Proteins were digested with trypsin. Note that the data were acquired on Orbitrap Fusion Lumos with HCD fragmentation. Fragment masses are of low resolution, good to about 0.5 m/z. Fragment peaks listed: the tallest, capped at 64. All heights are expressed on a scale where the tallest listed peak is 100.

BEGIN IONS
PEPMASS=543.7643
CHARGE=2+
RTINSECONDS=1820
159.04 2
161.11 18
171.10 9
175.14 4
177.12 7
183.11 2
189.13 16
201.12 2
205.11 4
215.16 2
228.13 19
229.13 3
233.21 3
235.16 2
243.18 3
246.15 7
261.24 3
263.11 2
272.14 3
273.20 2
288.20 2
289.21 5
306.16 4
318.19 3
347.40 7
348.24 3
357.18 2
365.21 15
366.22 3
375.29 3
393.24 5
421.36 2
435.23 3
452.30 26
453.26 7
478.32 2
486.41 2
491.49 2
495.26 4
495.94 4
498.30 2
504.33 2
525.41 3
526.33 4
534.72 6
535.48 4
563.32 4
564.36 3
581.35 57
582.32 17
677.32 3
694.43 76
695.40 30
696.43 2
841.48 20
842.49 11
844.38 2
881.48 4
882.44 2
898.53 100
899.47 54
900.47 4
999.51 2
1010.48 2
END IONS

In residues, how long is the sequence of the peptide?
The peptide has 9 residues.

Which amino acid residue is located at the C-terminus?
Arginine, R.

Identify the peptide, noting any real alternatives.
STGFLEYNR (confidence 99%)

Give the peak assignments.
a2 161.11, b2-H2O 171.10, y1 175.14, b2 189.13, b3-H2O 228.13, b3 246.15, y2-NH3 272.14, y2 289.21, a4 365.21, b4-H2O 375.29, b4 393.24, y6^2 421.36, y3-NH3 435.23, y3 452.30, y3+i 453.26, a5 478.32, y4-H2O 563.32, y4 581.35, y4+i 582.32, y5-NH3 677.32, y5 694.43, y5+i 695.40, y6 841.48, y6+i 842.49, y7-NH3 881.48, y7-NH3+i 882.44, y7 898.53, y7+i 899.47

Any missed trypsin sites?
Zero missed sites.